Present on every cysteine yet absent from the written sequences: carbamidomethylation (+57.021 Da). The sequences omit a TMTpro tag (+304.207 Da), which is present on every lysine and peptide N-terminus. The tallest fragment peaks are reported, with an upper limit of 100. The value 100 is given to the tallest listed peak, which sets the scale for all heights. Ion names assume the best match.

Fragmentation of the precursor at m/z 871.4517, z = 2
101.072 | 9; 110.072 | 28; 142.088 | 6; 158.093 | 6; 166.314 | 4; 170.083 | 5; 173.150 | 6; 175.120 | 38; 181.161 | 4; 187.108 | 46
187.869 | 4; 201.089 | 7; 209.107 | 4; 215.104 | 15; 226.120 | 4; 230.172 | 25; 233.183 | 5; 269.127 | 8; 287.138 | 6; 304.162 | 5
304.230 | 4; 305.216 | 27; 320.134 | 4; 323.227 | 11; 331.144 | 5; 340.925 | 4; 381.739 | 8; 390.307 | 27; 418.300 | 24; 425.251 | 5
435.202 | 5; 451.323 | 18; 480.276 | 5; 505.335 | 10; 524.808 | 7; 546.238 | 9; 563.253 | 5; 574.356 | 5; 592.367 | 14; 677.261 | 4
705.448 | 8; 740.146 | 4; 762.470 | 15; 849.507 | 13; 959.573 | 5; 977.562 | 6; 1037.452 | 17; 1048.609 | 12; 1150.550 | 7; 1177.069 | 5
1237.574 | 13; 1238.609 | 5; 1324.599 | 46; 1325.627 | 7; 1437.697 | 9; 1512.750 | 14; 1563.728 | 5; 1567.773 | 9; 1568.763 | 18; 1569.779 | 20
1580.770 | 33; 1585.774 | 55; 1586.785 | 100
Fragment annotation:
m/z 101.072: Q immonium
m/z 158.093: y1-NH3
m/z 175.120: y1
m/z 287.138: y2-NH3
m/z 304.162: y2
m/z 305.216: whole tag
m/z 331.144: internal QAM
m/z 390.307: a1
m/z 418.300: b1
m/z 435.202: y3
m/z 505.335: b2
m/z 546.238: y4-NH3
m/z 563.253: y4
m/z 574.356: b3-H2O
m/z 592.367: b3
m/z 705.448: b4
m/z 762.470: b5
m/z 849.507: b6
m/z 977.562: b7
m/z 1037.452: y9
m/z 1048.609: b8
m/z 1150.550: y10
m/z 1237.574: y11
m/z 1324.599: y12
m/z 1567.773: b12
First choice: ISSLGSQAMQMER (near certain, 99%)
PTMs: only the fixed ones
Elemental formula: C65[13C]7H125N19[15N]2O24S2
Precursor error: +3.7 ppm
Share of listed intensity explained: 40%
Cleavages seen: 12 of 12
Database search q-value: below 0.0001
Protein match: Breakpoint cluster region protein (Bcr, Q6PAJ1)
Residues: 201-213

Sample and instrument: Sampled organism(s): Mus musculus. Chronic restraint stress was used to model depression in mice, and proteins of the medial prefrontal cortex were compared between stressed and control mice by TMT-labelled quantitative proteomics. Differential proteins were analysed for functional enrichment, pointing to synaptic function, autophagy and Wnt2b/beta-catenin signalling. Sample details: material: medial prefrontal cortex. Enzyme: trypsin. The instrument was Orbitrap Fusion Lumos.